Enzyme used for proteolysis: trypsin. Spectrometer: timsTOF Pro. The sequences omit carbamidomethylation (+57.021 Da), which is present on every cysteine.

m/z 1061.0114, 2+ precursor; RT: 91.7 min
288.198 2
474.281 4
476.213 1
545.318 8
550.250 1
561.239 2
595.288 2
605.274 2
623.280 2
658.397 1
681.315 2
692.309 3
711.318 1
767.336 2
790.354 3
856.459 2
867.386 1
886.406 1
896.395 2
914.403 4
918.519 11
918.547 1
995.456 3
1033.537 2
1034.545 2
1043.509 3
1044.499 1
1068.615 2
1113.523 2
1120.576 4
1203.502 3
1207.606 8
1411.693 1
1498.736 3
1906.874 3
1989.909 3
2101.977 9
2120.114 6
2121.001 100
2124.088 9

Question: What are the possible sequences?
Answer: LTCTFSGFSSDPYLAWIR
Confidence: 0.99

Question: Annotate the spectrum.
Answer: 2121.001 (prec) | 918.519 (y7) | 1207.606 (y10) | 545.318 (y4) | 474.281 (y3) | 1120.576 (y9) | 914.403 (b8) | 1906.874 (y16) | 692.309 (b6-H2O) | 1203.502 (b11) | 1498.736 (y13) | 995.456 (y17-H2O(2+)) | 1989.909 (y17-H2O) | 1034.545 (y8 isotope) | 767.336 (b7) | 896.395 (b8-H2O) | 288.198 (y2) | 605.274 (b5-H2O) | 1033.537 (y8) | 623.280 (b5) | 595.288 (a5) | 1411.693 (y12) | 476.213 (b4) | 886.406 (a8) | 658.397 (y5)

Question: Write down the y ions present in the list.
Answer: y2, y3, y4, y5, y7, y8, y9, y10, y12, y13 and y16.